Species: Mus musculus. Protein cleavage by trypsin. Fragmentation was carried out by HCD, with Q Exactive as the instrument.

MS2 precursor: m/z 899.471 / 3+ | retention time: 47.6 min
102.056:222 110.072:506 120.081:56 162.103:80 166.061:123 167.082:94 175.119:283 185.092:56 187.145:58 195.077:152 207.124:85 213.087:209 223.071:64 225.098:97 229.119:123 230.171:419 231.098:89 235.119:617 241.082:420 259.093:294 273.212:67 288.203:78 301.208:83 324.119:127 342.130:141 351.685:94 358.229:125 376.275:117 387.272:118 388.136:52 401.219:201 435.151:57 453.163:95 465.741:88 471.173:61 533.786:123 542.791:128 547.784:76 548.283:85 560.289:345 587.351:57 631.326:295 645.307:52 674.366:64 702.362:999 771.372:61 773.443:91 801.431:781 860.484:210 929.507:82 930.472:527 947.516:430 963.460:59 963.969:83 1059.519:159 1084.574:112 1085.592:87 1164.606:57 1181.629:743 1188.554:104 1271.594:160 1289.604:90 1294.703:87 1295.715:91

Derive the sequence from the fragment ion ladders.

The precursor's neutral mass is 2695.391 Da, given m/z 899.471 and charge 3+.

y series, reading in from the C-terminus, initial value water plus a proton (19.018):
y1 175.119: +156.101 = R
y2 288.203: +113.084 = L/I
y3 387.272: +99.069 = V
y5 587.351: +200.079 = a gap, perhaps A + E
y(n) 860.484: +273.133 = a gap, perhaps C(+57.02) + L/I
y(n) 947.516: +87.032 = S
y(n) 1084.574: +137.058 = H
y(n) 1181.629: +97.055 = P
y(n) 1294.703: +113.074 = L/I
MH+ - last y ion: 1401.70 = a gap (residues unknown)

Reading from the N-terminal end, the b series starts at a proton (1.007):
b1 358.229: +357.222 = Q with the terminal +229.16
b3 560.289: +202.060 = a gap, perhaps A + M, or D + S
b4 631.326: +71.037 = A
b5 702.362: +71.036 = A
b6 801.431: +99.069 = V
b7 930.472: +129.041 = E
b8 1059.519: +129.047 = E
b9 1188.554: +129.035 = E
b10 1289.604: +101.050 = T

Across the two ladders, b 1289.604 to the complement of y 1294.703: 113.10 = L/I

These steps get as far as [+229.1629]-Q[202.060 Da]AAVEEETLLPHS[273.133 Da][200.079 Da]VLR, leaving the gaps open. Each L may be isoleucine.

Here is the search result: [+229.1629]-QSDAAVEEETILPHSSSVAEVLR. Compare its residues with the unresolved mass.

202.060 Da is SD, whose residues add up to 202.059.
273.133 Da is SSV, whose residues add up to 273.132.
200.079 Da is AE, whose residues add up to 200.080.
Total: 2695.387 Da calculated, 2695.391 Da from the precursor.

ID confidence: near certain, 99%
Peak labels: y_1 at 175.119 | y_2 at 288.203 | y_3 at 387.272 | y_5 at 587.351 | y_8 at 860.484 | y_9 at 947.516 | y_10 at 1084.574 | y_10++ at 542.791 | y_11 at 1181.629 | y_12 at 1294.703 | b_1 at 358.229 | b_3 at 560.289 | b_4 at 631.326 | b_5 at 702.362 | b_6 at 801.431 | b_7 at 930.472 | b_8 at 1059.519 | b_9 at 1188.554 | b_10 at 1289.604 | y_9-H2O at 929.507 | y_10-H2O++ at 533.786 | y_11-NH3 at 1164.606 | b_10-H2O at 1271.594 | a_5 at 674.366 | int PH-CO at 207.124 | int ET-H2O at 213.087 | int HS at 225.098 | int VE at 229.119 | int ET at 231.098 | int PH at 235.119 | int EE-H2O at 241.082 | int EE at 259.093 | int EEE at 388.136 | E immonium at 102.056 | H immonium at 110.072 | tag ion at 230.171 | y_12 isotope at 1295.715